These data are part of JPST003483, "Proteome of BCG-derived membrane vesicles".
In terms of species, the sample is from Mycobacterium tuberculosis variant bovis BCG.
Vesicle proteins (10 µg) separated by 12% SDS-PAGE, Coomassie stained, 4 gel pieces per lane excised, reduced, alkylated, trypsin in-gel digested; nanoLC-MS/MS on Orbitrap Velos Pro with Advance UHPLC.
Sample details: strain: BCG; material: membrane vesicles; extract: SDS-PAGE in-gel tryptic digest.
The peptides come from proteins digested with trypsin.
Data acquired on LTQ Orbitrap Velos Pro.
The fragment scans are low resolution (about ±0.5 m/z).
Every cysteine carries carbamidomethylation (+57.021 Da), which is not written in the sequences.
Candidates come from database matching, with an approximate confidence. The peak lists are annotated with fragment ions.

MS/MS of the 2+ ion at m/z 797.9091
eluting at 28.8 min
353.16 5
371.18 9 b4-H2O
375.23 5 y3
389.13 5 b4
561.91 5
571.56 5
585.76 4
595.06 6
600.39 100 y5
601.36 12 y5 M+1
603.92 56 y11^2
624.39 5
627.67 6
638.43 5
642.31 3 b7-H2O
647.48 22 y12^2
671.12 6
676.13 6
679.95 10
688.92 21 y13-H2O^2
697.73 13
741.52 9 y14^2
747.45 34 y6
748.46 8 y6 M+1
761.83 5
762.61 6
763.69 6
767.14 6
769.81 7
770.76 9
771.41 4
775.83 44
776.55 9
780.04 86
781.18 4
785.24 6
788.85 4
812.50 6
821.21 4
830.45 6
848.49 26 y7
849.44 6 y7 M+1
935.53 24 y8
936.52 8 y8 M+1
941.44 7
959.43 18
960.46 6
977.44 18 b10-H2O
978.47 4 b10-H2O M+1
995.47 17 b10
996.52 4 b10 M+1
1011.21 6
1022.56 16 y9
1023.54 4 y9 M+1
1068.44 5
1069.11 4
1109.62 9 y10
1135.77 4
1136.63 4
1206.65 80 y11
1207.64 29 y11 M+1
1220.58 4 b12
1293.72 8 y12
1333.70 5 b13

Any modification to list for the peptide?
Modifications to report: none.

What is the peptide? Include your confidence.
1. ISTSPSSSTFPQLSR (almost certain)

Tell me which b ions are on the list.
b4, b10, b12 and b13.

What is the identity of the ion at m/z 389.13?
m/z 389.13 is identified as b4, representing the first 4 residues (ISTS), charge 1+.

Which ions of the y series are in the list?
y3, y5, y6, y7, y8, y9, y10, y11, y12 and y14.

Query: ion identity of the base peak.
The ion at m/z 600.39 is y5, corresponding to the last 5 residues (PQLSR), charge 1+.